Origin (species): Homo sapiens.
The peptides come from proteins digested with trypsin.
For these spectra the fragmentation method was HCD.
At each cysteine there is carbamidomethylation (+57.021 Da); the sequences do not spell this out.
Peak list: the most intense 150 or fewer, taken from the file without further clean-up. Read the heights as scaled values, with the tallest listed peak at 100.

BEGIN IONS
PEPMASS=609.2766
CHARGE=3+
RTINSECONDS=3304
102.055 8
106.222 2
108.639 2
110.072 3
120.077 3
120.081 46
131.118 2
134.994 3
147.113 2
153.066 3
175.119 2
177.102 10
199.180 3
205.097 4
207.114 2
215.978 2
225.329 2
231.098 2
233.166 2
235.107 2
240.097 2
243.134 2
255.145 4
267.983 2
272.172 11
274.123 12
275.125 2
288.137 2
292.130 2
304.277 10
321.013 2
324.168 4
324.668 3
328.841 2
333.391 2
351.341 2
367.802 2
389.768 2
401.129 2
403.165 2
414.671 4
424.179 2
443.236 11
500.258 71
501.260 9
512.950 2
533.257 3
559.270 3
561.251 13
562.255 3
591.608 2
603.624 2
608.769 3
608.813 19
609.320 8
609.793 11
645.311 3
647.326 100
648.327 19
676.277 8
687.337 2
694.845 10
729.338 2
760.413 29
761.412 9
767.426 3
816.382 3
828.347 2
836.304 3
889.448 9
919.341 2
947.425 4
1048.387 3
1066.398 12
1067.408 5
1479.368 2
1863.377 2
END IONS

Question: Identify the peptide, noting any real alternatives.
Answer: {"LCMGVDCTEIFGGNPR": "99%"}

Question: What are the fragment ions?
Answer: 102.055 (Imm-E), 120.081 (Imm-F), 175.119 (y1), 177.102 (internal FG-CO), 205.097 (internal FG), 231.098 (internal TE), 243.134 (internal EI), 255.145 (y2-NH3), 272.172 (y2), 274.123 (b2), 275.125 (b2 M+1), 288.137 (internal MGV), 324.168 (y6 2+), 324.668 (y6 2+ M+1), 403.165 (internal MGVD), 443.236 (y4), 500.258 (y5), 501.260 (y5 M+1), 533.257 (a5), 561.251 (b5), 562.255 (b5 M+1), 647.326 (y6), 648.327 (y6 M+1), 676.277 (b6), 760.413 (y7), 761.412 (y7 M+1), 836.304 (b7), 889.448 (y8), 919.341 (b8-H2O), 1048.387 (b9-H2O), 1066.398 (b9), 1067.408 (b9 M+1)

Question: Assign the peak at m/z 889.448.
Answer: m/z 889.448 is assigned as y8, that is, the last 8 residues (EIFGGNPR), charge 1+.

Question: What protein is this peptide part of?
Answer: Zinc finger protein 263 (ZNF263, O14978), residues 405 to 420.

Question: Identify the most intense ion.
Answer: m/z 647.326 is identified as y6, representing the last 6 residues (FGGNPR), charge 1+.

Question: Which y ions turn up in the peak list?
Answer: y1, y2, y4, y5, y6, y7 and y8.